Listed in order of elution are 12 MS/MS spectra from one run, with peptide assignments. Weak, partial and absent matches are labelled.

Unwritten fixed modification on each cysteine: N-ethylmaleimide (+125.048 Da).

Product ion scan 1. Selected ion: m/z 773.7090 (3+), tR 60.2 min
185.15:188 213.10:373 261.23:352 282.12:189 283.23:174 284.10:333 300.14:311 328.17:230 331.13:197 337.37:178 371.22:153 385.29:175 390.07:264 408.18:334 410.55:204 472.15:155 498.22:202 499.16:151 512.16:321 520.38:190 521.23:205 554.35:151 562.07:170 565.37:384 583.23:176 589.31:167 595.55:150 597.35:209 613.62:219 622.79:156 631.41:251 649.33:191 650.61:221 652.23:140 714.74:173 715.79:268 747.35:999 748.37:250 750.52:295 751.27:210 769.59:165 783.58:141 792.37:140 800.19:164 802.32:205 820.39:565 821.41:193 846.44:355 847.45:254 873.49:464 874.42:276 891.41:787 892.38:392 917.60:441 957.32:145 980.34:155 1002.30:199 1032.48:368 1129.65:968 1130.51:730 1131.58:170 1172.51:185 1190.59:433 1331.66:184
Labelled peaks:
y7: 747.35
y11: 1129.65
b8: 891.41
y11 M+1: 1130.51
b7: 820.39
b8-H2O: 873.49
y9: 917.60
b11: 1190.59
b8 M+1: 892.38
y11²⁺: 565.37
y10: 1032.48
y8: 846.44
b4²⁺: 261.23
b3: 408.18
y15²⁺: 750.52
b5-H2O: 631.41
y7 M+1: 748.37
b7-H2O: 802.32
b4: 521.23
y3 or y6²⁺: 331.13
b7 M+1: 821.41
b5: 649.33
b11-H2O: 1172.51
y13: 1331.66
y14²⁺: 714.74
y5: 589.31
y12²⁺: 622.79
a7: 792.37
First choice: [Acetyl]-VHELQGNAPSDPDAVSAEEALK 85%
Monoisotopic mass: 2318.1026 Da
Matched intensity: 58%
Measured neutral mass: 2318.105 Da

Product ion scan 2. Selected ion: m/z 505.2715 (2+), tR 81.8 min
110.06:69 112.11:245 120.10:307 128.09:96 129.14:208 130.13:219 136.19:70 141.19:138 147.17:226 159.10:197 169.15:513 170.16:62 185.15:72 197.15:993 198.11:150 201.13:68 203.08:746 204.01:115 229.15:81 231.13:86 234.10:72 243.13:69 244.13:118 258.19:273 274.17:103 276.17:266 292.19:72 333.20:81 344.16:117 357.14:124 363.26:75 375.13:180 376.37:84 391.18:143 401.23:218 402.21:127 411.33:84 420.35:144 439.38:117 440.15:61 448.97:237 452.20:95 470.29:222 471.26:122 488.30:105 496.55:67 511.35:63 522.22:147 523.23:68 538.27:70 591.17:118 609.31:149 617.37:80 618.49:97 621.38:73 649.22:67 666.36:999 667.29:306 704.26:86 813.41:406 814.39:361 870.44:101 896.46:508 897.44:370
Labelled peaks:
y6: 666.36
b2: 197.15
a2: 169.15
y7: 813.41
F immonium: 120.10
y6 M+1: 667.29
y2-H2O: 258.19
y2: 276.17
a1: 112.11
y1: 147.17
b5-H2O: 470.29
y1-NH3: 130.13
b4: 401.23
y1-H2O: 129.14
y3: 375.13
y5: 609.31
y4: 522.22
b3: 344.16
b5: 488.30
y8: 870.44
b6-H2O: 617.37
y4 M+1: 523.23
First choice: [Delta:H(2)C(2)]-IGFGSFVEK 85%
Monoisotopic mass: 1008.5280 Da
Matched intensity: 52%
Measured neutral mass: 1008.528 Da

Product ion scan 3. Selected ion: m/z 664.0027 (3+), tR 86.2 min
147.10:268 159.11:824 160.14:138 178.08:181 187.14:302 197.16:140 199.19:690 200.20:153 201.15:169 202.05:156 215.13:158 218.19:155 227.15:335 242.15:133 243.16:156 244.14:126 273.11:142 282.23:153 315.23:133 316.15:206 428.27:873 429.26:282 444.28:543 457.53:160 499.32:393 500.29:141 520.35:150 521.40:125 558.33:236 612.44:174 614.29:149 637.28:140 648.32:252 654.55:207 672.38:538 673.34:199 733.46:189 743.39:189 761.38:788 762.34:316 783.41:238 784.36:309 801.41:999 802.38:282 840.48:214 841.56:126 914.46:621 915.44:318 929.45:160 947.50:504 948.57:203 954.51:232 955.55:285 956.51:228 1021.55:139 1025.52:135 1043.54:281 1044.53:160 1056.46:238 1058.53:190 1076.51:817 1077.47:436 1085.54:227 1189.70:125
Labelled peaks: no ion series assigned
First choice: unidentified
Measured neutral mass: 1988.986 Da

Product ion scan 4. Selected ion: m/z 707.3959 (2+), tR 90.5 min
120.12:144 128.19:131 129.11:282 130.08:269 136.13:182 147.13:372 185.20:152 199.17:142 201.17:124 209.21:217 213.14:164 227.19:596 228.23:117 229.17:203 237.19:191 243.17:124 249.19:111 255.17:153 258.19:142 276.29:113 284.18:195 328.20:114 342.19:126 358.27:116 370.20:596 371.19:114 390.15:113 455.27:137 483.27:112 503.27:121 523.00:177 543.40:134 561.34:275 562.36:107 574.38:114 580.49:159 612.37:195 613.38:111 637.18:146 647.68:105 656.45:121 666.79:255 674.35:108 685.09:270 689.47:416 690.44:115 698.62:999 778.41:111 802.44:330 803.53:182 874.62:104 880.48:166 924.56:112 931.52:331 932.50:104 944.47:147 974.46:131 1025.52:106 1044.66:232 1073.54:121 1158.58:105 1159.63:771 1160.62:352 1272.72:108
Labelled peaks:
p-H2O²⁺: 698.62
y10: 1159.63
a2: 227.19
b3: 370.20
y6: 689.47
y1: 147.13
y10 M+1: 1160.62
y8: 931.52
y7: 802.44
y1-H2O: 129.11
y5: 561.34
y9: 1044.66
b5: 612.37
b2-H2O: 237.19
y7 M+1: 803.53
y9²⁺: 523.00
y10²⁺: 580.49
b2: 255.17
y2-H2O: 258.19
a4: 455.27
a3: 342.19
y6 M+1: 690.44
y2: 276.29
b4: 483.27
y11: 1272.72
y5 M+1: 562.36
b9: 1025.52
y8 M+1: 932.50
First choice: [Acetyl]-VLDLELKGDIEK 85%
Monoisotopic mass: 1412.7763 Da
Matched intensity: 60%
Measured neutral mass: 1412.777 Da

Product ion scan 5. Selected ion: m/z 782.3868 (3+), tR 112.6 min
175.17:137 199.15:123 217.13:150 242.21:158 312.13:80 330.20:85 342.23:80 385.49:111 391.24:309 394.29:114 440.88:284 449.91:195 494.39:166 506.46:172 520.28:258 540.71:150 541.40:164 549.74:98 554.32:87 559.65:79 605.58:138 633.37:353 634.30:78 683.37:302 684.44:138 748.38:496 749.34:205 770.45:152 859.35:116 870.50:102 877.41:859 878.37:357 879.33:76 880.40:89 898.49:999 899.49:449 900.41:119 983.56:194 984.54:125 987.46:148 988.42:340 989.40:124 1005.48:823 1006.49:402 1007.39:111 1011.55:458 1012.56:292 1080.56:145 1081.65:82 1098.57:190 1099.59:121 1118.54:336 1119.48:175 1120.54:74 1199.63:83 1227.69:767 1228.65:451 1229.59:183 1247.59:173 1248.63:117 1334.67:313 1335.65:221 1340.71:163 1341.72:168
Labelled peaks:
b7: 898.49
y7: 877.41
y8: 1005.48
b10: 1227.69
y6: 748.38
b8: 1011.55
b10 M+1: 1228.65
b7 M+1: 899.49
y8 M+1: 1006.49
y7 M+1: 878.37
y5: 633.37
y8-NH3: 988.42
y9: 1118.54
y11: 1334.67
y3: 391.24
b5: 683.37
b8 M+1: 1012.56
y4: 520.28
y11 M+1: 1335.65
y6 M+1: 749.34
b7²⁺: 449.91
a8: 983.56
b9: 1098.57
y9 M+1: 1119.48
y10: 1247.59
b8²⁺: 506.46
b11 M+1: 1341.72
b11: 1340.71
b6: 770.45
y8-H2O: 987.46
b9-H2O: 1080.56
b10-H2O²⁺: 605.58
b5 M+1: 684.44
y1: 175.17
y8-NH3 M+1: 989.40
b9 M+1: 1099.59
y10 M+1: 1248.63
y7-H2O: 859.35
a7: 870.50
b9²⁺: 549.74
b7-H2O: 880.40
b4: 554.32
b9-H2O M+1: 1081.65
b5²⁺: 342.23
b2: 312.13
y9²⁺: 559.65
y5 M+1: 634.30
First choice: [Acetyl]-IRELESQISELQEDLESER 75%
Measured neutral mass: 2344.139 Da

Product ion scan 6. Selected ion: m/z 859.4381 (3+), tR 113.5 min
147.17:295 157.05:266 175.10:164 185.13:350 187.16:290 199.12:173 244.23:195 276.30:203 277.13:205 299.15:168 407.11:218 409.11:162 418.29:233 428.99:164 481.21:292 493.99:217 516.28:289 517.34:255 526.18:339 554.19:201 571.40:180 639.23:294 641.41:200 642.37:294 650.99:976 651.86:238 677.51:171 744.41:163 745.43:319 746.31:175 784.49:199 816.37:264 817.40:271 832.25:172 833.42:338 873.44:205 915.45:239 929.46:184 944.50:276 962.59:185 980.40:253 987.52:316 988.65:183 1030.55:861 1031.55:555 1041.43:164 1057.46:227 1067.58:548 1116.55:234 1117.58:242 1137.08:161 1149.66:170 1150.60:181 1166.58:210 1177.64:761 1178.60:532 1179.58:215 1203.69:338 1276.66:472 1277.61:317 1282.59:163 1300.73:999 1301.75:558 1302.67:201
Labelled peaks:
y12: 1300.73
y12²⁺: 650.99
b9 or b18²⁺: 1030.55
b10: 1177.64
y12 M+1: 1301.75
b10 M+1: 1178.60
b11: 1276.66
y11: 1203.69
b6: 745.43
b11 M+1: 1277.61
y9: 987.52
y1: 147.17
b11²⁺: 639.23
b7: 816.37
y5: 517.34
b8: 915.45
y10: 1116.55
y4: 418.29
b2: 277.13
y9 M+1: 988.65
b6 M+1: 746.31
a10: 1149.66
y7: 744.41
First choice: [Acetyl]-AYLFAHAVDFVPSEENNLVGTLK 75%
Measured neutral mass: 2575.292 Da

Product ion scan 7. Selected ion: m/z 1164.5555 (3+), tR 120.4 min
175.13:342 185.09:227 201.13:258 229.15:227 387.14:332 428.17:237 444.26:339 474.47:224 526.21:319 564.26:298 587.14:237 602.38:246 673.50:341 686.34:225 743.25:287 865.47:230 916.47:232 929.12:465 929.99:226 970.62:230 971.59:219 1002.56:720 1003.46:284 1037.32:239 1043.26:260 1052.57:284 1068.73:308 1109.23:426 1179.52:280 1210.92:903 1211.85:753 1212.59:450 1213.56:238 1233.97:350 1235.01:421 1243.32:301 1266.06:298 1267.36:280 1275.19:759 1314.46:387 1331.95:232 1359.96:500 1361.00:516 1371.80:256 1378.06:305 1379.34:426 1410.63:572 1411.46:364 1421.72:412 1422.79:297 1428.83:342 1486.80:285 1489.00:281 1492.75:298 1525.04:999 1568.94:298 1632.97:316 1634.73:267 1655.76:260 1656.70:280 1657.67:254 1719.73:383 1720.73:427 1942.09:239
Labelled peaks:
y23²⁺: 1210.92
y19²⁺: 1002.56
y27²⁺: 1410.63
y26²⁺: 1359.96
y18²⁺: 929.12
y17 M+1: 1720.73
y12: 1314.46
y17: 1719.73
y1: 175.13
y14: 1428.83
b4: 444.26
y16: 1632.97
y24-NH3²⁺ or y24-H2O²⁺: 1266.06
y4: 564.26
y15²⁺: 743.25
b14: 1634.73
b2: 201.13
y13: 1371.80
y7: 865.47
y13²⁺: 686.34
First choice: LSDQCTGLQGFLVFHSFGGGTGSGFTSLLM[Oxidation]ER as its M+1 isotope 95%
Monoisotopic mass: 3489.6333 Da
Matched intensity: 35%
Measured neutral mass: 3490.645 Da (M+1 peak)

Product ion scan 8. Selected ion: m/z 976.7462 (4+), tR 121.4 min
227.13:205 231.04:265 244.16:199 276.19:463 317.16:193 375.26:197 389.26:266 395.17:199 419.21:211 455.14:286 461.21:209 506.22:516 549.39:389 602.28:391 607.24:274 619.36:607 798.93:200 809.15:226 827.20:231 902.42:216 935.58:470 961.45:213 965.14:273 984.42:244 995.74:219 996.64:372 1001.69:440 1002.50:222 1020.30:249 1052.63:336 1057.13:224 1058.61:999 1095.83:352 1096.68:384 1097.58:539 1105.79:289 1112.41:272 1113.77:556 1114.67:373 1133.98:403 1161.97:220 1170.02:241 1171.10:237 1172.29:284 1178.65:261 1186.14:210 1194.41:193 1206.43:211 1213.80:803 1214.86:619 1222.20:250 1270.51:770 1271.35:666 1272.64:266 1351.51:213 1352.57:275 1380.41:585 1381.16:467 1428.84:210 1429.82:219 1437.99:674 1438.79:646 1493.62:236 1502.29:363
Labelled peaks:
y29³⁺: 1058.61
y22²⁺: 1213.80
y23²⁺: 1270.51
y26²⁺: 1437.99
b5: 619.36
y25²⁺: 1380.41
y20²⁺: 1113.77
y10: 1097.58
b4: 506.22
y17²⁺: 935.58
y27³⁺: 1001.69
y31³⁺: 1133.98
b5-NH3 or b11²⁺: 602.28
y10²⁺: 549.39
b2: 231.04
y21²⁺: 1170.02
y19²⁺: 1057.13
b8: 902.42
y26-H2O²⁺: 1428.84
y14²⁺: 798.93
y3: 317.16
First choice: N[Deamidated]DFQLIGIQDGYLSLLQDSGEVREDLRLPEGDLGK 98%
Monoisotopic mass: 3902.9538 Da
Matched intensity: 43%
Measured neutral mass: 3902.956 Da

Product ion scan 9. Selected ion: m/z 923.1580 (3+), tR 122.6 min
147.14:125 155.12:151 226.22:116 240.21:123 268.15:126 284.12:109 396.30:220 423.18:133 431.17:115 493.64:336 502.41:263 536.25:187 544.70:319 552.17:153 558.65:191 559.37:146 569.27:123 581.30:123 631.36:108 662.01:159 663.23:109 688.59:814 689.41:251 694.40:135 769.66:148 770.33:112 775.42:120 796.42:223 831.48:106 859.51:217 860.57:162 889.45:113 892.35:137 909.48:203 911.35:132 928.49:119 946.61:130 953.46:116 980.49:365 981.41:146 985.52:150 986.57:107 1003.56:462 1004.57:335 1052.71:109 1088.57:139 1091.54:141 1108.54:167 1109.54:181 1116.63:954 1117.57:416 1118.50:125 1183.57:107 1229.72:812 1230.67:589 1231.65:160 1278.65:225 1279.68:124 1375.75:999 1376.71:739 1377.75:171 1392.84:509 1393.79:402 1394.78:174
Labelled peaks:
y12: 1375.75
b10 or y20²⁺: 1116.63
y12²⁺: 688.59
b11: 1229.72
y12 M+1: 1376.71
b11 M+1: 1230.67
b12: 1392.84
b9: 1003.56
b12 M+1: 1393.79
y8: 980.49
b9 M+1: 1004.57
b9²⁺: 502.41
y11: 1278.65
y6: 796.42
b7: 859.51
y7: 909.48
b4: 536.25
y9: 1108.54
b9-H2O: 985.52
y8 M+1: 981.41
y9-NH3: 1091.54
y3: 423.18
b8: 946.61
y1: 147.14
y11 M+1: 1279.68
b8-H2O: 928.49
y13²⁺: 770.33
a7: 831.48
First choice: [Acetyl]-QVEHPLLSGLLYPGLQALDEEYLK 80%
Measured neutral mass: 2766.452 Da

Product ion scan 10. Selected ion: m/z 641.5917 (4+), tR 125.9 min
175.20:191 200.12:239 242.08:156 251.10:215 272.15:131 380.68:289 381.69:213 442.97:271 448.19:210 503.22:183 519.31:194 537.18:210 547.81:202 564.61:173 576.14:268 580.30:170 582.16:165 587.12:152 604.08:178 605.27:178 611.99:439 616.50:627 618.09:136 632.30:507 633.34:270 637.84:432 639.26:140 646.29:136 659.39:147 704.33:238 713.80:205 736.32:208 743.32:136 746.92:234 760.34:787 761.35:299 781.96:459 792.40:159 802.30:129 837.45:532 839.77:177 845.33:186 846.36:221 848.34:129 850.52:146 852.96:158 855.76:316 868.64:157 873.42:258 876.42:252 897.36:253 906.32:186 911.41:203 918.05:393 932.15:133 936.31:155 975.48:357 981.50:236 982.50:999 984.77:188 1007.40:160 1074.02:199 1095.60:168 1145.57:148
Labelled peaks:
b6: 760.34
y10²⁺: 616.50
y5: 632.30
y13²⁺: 781.96
b15³⁺: 611.99
b6 M+1: 761.35
b6²⁺: 380.68
y5 M+1: 633.34
b7: 873.42
y8: 981.50
y14²⁺: 846.36
y9²⁺: 547.81
y4: 519.31
y1: 175.20
b4: 604.08
b13²⁺: 792.40
b6-NH3: 743.32
y2-H2O: 272.15
b14²⁺: 848.34
First choice: [Acetyl]-YRLEVGIQAMEHLIHVLQTDR 80%
Measured neutral mass: 2562.338 Da

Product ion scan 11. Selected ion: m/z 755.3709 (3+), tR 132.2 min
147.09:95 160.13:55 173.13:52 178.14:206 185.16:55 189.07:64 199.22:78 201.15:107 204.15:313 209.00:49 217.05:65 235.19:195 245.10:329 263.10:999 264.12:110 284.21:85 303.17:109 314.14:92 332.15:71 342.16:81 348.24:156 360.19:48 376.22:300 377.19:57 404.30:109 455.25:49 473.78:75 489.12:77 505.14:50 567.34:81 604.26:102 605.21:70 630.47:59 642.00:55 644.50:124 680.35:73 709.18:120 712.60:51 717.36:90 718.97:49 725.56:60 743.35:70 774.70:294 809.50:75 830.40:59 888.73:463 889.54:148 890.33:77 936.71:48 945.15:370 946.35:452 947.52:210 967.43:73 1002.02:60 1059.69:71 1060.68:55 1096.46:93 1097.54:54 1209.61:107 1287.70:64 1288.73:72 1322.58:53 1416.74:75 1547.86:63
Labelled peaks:
b2: 263.10
y14²⁺: 888.73
y8: 946.35
y15²⁺: 945.15
b2-H2O or b4²⁺: 245.10
y2: 204.15
b3: 376.22
y13²⁺: 774.70
y8 M+1: 947.52
a1: 178.14
a2: 235.19
a3: 348.24
y11²⁺: 644.50
y12²⁺: 709.18
y4: 404.30
y3: 303.17
y1: 147.09
b5: 717.36
y5²⁺: 284.21
y5: 567.34
y12: 1416.74
y7: 809.50
y8²⁺: 473.78
y6: 680.35
y11: 1287.70
y13: 1547.86
b6-H2O: 830.40
b3 M+1: 377.19
First choice: [Acetyl]-YGIICMEDLIHEIYTVGK 85%
Monoisotopic mass: 2263.0905 Da
Matched intensity: 69%
Measured neutral mass: 2263.091 Da

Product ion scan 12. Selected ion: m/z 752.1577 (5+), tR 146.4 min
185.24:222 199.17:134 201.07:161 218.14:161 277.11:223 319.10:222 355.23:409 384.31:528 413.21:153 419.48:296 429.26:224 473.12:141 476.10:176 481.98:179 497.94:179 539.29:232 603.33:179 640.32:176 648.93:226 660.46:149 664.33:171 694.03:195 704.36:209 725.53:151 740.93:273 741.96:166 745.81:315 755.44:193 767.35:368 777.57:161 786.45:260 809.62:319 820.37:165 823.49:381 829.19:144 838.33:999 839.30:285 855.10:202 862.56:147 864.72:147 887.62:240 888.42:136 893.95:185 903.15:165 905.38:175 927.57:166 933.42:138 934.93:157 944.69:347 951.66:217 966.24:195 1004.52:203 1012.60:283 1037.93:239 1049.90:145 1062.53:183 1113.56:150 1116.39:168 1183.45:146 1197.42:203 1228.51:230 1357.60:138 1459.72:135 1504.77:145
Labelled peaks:
b8: 838.33
y6²⁺ or b7²⁺: 384.31
y3: 355.23
y6 or b7: 767.35
b8 M+1: 839.30
y5: 539.29
b10-NH3: 1062.53
b6-NH3: 603.33
y8²⁺: 497.94
y2: 218.14
y2-NH3: 201.07
y16²⁺ or b16-H2O²⁺: 934.93
b18²⁺: 1049.90
y14²⁺: 829.19
b9-H2O: 933.42
First choice: FQSSAVM[Oxidation]ALQEACESYLVGLFEDTNLCAIHAK as its M+2 isotope 90%
Monoisotopic mass: 3753.7365 Da
Matched intensity: 30%
Measured neutral mass: 3755.752 Da (M+2 peak)

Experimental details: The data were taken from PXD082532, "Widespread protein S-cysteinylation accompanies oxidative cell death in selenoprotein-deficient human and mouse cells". Organisms in this study: Homo sapiens and Mus musculus. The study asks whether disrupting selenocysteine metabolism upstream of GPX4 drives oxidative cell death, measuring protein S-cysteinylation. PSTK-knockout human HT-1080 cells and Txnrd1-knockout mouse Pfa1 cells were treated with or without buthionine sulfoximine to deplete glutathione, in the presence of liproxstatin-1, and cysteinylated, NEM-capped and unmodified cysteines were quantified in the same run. Sample conditions: extract: in-gel tryptic digest. Cleaved with trypsin. MS instrument: Orbitrap Fusion Lumos | fragmentation: HCD. Fragment masses are of low resolution, good to about 0.5 m/z.